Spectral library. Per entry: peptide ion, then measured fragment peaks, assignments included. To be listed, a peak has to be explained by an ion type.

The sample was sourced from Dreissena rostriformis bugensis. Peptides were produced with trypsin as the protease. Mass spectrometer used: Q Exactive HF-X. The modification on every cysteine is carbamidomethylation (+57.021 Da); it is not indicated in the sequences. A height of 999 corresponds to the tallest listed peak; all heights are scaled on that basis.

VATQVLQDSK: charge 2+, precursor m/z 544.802
101.071 139 Q immonium
129.102 999 y1-H2O
130.086 174 y1-NH3
143.118 218 a2
147.113 285 y1
171.113 232 b2
234.145 199 y2
244.166 122 a3
349.171 130 y3
477.227 136 y4
486.260 108 y9-H2O²⁺
590.316 294 y5
689.381 275 y6
800.413 106 y7-NH3
817.433 88 y7
918.484 134 y8
ID confidence: 0.99

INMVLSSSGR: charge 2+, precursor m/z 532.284
158.092 89 y1-NH3
175.119 314 y1
200.139 92 a2
211.107 96 b2-NH3
228.134 779 b2
342.148 70 b3-NH3
345.159 68 int(NMV)
359.174 254 b3
406.206 113 y4
493.236 407 y5
606.320 999 y6
705.389 494 y7
836.427 415 y8
950.471 230 y9
ID confidence: 0.99

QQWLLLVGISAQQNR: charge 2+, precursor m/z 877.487
101.071 370 a1
159.092 410 W immonium
175.119 832 y1
257.124 251 b2
426.177 444 b3-NH3
443.203 257 b3
652.344 226 b5-NH3
873.458 999 y8
972.519 733 y9
1085.605 647 y10
1198.686 408 y11
ID confidence: 0.99